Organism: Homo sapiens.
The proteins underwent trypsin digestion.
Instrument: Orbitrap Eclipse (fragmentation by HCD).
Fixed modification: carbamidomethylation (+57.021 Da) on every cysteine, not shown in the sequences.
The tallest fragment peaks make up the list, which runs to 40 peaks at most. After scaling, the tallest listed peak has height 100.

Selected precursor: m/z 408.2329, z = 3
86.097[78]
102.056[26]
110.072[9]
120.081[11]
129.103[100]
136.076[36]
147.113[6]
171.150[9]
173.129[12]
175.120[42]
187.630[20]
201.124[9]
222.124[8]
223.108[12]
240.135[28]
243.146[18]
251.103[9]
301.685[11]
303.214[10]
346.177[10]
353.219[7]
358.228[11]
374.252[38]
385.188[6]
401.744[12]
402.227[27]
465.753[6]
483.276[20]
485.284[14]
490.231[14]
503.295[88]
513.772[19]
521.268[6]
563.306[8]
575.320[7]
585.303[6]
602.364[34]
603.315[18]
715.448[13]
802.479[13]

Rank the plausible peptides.
- EKYSLVEAKR (confident, 99%)

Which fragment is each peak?
imm L/I: 86.10
a1: 102.06
imm Y: 136.08
internal SL-CO: 173.13
y1: 175.12
y3^2: 187.63
internal SL: 201.12
internal YS-CO: 223.11
b2-H2O: 240.14
y4-H2O^2: 243.15
internal YS: 251.10
y5^2: 301.69
y2: 303.21
y6^2: 358.23
y3: 374.25
y7^2: 401.74
parent-H2O^3: 402.23
y8^2: 483.28
y4-H2O: 485.28
b4-H2O: 490.23
y4: 503.30
y5: 602.36
b5-H2O: 603.32
y6: 715.45
y7: 802.48

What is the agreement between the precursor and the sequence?
The computed m/z is 408.2312; the error is therefore +4.2 ppm.